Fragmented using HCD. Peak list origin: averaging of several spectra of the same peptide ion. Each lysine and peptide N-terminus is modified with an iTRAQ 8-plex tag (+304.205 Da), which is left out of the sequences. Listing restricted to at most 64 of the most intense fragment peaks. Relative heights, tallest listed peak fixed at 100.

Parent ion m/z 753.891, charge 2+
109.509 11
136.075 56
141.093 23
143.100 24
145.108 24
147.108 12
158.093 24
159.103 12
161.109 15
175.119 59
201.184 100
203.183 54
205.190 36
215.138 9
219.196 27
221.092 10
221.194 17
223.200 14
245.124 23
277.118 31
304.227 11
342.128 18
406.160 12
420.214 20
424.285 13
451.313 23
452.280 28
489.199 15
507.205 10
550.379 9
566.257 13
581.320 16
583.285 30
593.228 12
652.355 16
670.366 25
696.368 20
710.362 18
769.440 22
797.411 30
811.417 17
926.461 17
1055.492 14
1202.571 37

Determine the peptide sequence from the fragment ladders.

The precursor's neutral mass is 1505.767 Da, given m/z 753.891 and charge 2+.

y ions, from the C-terminus, starting at water plus a proton (19.018):
y1 175.119: +156.101 = R
y ion 420.214: +245.095 = possibly M + N
y ion 583.285: +163.071 = Y
y ion 696.368: +113.083 = L/I
y ion 797.411: +101.043 = T
y ion 926.461: +129.050 = E
y ion 1055.492: +129.031 = E
Mass difference, last y ion to MH+: 451.28 = F with the terminal +304.21

b-ion ladder, read starting at the N-terminus, from a single proton (1.007):
b1 452.280: +451.273 = F with the terminal +304.21
b2 581.320: +129.040 = E
b3 710.362: +129.042 = E
b4 811.417: +101.055 = T

These singly charged ions give only part of the sequence: FEETLY[245.095 Da]R. L is written for L/I.

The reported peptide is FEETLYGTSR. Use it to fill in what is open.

GTS weighs 245.101, for the gap of 245.095.
Whole peptide: calculated 1505.767 Da, measured 1505.767.

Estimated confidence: firm
Assigned peaks: 136.075 is imm(Y), 158.093 is y1-NH3, 175.119 is y1, 245.124 is y2-NH3, 420.214 is y4, 424.285 is a1, 452.280 is b1, 566.257 is y5-NH3, 581.320 is b2, 583.285 is y5, 696.368 is y6, 710.362 is b3, 797.411 is y7, 811.417 is b4, 926.461 is y8, 1055.492 is y9